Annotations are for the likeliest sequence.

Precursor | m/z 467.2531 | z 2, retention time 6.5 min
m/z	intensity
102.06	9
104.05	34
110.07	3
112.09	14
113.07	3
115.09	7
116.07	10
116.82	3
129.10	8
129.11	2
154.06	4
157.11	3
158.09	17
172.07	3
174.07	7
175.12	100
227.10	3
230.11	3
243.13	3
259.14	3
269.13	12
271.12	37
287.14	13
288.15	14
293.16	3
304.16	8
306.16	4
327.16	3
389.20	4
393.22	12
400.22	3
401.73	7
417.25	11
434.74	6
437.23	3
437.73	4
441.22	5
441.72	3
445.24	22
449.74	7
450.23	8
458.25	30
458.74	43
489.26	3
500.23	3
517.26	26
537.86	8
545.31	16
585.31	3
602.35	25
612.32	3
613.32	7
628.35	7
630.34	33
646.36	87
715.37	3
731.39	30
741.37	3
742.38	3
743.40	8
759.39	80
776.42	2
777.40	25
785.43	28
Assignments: 102.06 is imm E; 104.05 is imm M; 112.09 is imm R-NH3; 129.11 is imm R; 157.11 is y1-H2O; 158.09 is y1-NH3; 175.12 is y1; 230.11 is internal TQ; 259.14 is b4^2; 271.12 is b2-NH3; 287.14 is y2-NH3; 288.15 is b2; 304.16 is y2; 389.20 is b3; 393.22 is y6-NH3^2; 400.22 is y3-NH3; 401.73 is y6^2; 417.25 is y3; 458.25 is prec-H2O^2; 458.74 is prec-NH3^2; 489.26 is a4; 500.23 is b4-NH3; 517.26 is b4; 545.31 is y4; 602.35 is a5; 613.32 is b5-NH3; 628.35 is y5-H2O; 630.34 is b5; 646.36 is y5; 731.39 is a6; 741.37 is b6-H2O; 759.39 is b6; 785.43 is y6-NH3
Leading candidate: MRTQIER
Chance of being right: 99%
Other contenders: -
Molecular formula: C37H68N14O12S
Calculated mass: 932.4862 Da
Precursor error: +5.8 ppm
Intensity explained: 79%
Bonds covered: 6 of 6
Source protein: Uncharacterized protein (DEACI_2432, A0A8S0WP80)
Residues: 1-7
Neutral mass: 932.492 Da

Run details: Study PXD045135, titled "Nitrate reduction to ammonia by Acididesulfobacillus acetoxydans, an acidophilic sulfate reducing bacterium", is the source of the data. Organism of origin: Acididesulfobacillus acetoxydans. Recorded for this sample: strain: DSM 29876; material: cells; medium: anoxic basal medium with glycerol and yeast extract; time: mid-exponential phase; treatment: sulfate as electron acceptor (20 mM sulfate). Protein digestion was performed with trypsin. Run on Orbitrap Exploris 480, fragmented with HCD.